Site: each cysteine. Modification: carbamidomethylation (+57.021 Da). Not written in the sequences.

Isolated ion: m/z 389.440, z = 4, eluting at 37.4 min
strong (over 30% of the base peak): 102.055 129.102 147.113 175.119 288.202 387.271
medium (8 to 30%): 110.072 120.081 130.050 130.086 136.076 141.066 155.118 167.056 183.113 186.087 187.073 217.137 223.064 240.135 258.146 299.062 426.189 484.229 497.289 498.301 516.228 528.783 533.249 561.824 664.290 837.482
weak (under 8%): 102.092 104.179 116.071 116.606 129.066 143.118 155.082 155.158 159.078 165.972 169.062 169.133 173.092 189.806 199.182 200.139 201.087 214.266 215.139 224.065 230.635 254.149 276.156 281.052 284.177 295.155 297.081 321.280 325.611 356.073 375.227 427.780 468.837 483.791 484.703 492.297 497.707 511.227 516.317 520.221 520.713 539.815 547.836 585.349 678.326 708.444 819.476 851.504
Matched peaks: 175.119: y1 +R, 288.202: y2 +I, 387.271: y3 +V, 516.317: y4 +E, 187.073: b2 +AD, 484.703: b8++, 520.221: b9++ +A, 498.301: y4-H2O, 169.062: b2-H2O, 159.078: a2, 516.228: KEEE internal, 102.055: Imm-E, 110.072: Imm-H
Putative peptide: ADEHKEEEAEVIR
Probability: 0.99
Modifications: none
Calculated mass: 1553.7322 Da
Cleavages seen: 6 of 12

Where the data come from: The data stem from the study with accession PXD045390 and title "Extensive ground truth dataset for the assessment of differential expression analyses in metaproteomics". Protein cleavage by trypsin. Measured on Orbitrap Exploris 480 (HCD).